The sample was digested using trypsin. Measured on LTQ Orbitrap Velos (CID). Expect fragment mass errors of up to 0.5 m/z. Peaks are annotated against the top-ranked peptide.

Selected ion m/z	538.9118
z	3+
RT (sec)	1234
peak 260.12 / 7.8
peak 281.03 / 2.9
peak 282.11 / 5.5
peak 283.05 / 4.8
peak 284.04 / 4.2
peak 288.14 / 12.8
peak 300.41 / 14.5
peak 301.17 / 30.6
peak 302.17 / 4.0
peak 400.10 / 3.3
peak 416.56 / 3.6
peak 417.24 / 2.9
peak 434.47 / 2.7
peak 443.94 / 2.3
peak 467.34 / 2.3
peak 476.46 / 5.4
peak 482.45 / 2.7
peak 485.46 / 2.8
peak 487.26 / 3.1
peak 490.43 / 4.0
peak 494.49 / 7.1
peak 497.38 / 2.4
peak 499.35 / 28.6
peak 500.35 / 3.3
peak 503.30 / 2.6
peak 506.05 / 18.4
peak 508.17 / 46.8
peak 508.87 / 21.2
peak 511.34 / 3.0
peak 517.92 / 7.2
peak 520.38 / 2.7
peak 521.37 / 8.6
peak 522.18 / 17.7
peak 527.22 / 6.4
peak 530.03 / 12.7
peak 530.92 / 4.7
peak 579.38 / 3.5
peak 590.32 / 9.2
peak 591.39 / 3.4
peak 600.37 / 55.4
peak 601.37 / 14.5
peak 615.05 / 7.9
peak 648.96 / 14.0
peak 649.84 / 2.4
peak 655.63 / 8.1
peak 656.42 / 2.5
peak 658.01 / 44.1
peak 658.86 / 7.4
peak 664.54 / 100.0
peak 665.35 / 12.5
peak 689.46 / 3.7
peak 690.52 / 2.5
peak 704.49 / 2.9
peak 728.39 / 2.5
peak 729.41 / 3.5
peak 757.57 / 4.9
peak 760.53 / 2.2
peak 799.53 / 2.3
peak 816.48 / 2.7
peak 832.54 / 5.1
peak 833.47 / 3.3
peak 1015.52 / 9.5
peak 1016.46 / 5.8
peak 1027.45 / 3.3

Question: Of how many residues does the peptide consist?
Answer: Peptide length = 14 residues.

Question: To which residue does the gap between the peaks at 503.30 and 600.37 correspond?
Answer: The spacing of 97.07 matches proline (P), whose residue mass is 97.05.

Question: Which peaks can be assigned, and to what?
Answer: y3 (301.17) | y5 (503.30) | y6 (600.37) | y7 (729.41) | y8 (816.48) | y9++ (482.45) | y12++ (664.54) | y13++ (757.57) | b2 (288.14) | b6 (799.53) | b8 (1015.52) | b8++ (508.17) | b11++ (658.01) | b11-H2O++ (648.96) | a2 (260.12) | b8-H2O++ or y13-H2O+++ (499.35) | y12-H2O++ or y12-NH3++ (655.63) | y6 13C (601.37) | b8 13C (1016.46)

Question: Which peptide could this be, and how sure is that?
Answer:
1. TWVHQM[Oxidation]SEPSDPGK, probability 0.99

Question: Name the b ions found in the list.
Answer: b2, b6, b8 and b11.

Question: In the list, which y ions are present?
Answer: y3, y5, y6, y7, y8, y9, y12 and y13.

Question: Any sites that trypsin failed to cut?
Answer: No.